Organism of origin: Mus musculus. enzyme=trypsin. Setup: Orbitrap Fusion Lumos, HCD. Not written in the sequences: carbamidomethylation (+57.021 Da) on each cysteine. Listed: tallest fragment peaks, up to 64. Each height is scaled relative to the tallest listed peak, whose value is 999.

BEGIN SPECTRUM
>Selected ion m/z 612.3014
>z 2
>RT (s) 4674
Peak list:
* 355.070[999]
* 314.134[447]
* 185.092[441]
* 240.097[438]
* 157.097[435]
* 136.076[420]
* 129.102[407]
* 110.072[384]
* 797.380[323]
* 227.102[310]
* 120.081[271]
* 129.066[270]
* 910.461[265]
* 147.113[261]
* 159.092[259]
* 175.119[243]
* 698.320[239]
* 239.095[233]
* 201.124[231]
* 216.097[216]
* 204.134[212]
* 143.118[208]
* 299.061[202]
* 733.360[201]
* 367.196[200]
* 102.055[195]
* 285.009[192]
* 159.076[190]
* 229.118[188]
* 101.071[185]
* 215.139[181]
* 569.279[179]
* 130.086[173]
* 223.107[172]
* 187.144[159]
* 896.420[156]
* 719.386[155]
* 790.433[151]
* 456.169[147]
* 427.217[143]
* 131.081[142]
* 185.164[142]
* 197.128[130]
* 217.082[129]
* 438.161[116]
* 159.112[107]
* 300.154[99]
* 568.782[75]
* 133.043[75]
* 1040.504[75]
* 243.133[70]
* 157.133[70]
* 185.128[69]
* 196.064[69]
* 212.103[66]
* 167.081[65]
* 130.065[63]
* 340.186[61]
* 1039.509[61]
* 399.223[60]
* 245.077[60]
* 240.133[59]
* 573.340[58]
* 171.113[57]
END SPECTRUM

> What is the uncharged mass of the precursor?
1222.588 Da, which is the difference m/z − 1.00728 multiplied by 2.

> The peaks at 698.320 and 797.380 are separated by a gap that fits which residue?
The separation is 99.060, consistent with valine (V) at residue mass 99.068.

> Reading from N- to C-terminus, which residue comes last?
K, that is, lysine.

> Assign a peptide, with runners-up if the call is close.
* SPELVEAMYGK	near certain

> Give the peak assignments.
imm. E (102.055), y1-H2O (129.102), y1-NH3 (130.086), imm. Y (136.076), y1 (147.113), a2 (157.097), b2-H2O (167.081), b2 (185.092), y2 (204.134), internal VEA (300.154), b3 (314.134), internal PEL (340.186), y3 (367.196), a4 (399.223), b4 (427.217), y10^2 (568.782), y5 (569.279), y6 (698.320), y7 (797.380), y8 (910.461), y9 (1039.509), y9 13C (1040.504)

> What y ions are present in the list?
y1, y2, y3, y5, y6, y7, y8, y9 and y10.

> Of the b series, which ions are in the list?
b2, b3 and b4.

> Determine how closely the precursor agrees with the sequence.
We calculate m/z 612.3025, so the error is -1.7 ppm.